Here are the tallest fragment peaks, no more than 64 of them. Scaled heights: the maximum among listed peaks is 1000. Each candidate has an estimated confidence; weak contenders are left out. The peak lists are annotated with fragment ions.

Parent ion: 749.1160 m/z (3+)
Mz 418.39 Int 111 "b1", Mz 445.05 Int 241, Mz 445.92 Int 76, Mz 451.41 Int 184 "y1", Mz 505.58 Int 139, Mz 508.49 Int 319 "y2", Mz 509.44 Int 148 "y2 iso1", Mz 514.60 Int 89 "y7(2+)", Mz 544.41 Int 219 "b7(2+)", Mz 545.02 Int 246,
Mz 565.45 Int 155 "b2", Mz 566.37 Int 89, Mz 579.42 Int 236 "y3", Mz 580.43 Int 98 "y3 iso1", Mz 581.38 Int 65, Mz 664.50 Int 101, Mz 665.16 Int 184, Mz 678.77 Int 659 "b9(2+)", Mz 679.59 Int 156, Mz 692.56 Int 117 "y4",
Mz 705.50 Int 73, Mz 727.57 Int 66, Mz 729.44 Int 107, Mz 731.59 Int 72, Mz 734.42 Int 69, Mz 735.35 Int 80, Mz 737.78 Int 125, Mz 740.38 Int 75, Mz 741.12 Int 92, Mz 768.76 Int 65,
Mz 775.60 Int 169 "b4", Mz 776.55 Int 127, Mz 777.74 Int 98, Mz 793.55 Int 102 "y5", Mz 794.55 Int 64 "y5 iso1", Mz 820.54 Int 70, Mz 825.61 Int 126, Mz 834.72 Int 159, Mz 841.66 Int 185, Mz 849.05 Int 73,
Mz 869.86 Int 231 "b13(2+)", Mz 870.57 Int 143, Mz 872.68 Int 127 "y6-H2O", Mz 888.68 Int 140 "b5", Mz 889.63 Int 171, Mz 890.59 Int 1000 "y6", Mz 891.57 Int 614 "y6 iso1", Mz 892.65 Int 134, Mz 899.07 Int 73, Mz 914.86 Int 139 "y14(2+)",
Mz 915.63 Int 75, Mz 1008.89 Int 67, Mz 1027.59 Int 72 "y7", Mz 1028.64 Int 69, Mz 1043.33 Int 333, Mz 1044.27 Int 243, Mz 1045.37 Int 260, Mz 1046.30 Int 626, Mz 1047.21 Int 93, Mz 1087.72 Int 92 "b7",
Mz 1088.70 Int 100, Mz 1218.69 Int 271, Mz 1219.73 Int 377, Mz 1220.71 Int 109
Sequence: [TMTpro]-LFPLIQAMHPTLAGK[TMTpro], 0.99
Modifications: a TMTpro tag on the N-terminus and a TMTpro tag on K15 | Chemical formula: C93[13C]14H175N21[15N]4O24S | Calculated mass: 2244.3314 Da | Error: -2.3 ppm

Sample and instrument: In terms of species, the sample is from Homo sapiens. Proteins were subjected to digestion with trypsin. Acquisition: CID on Orbitrap Fusion Lumos. Expect fragment mass errors of up to 0.5 m/z.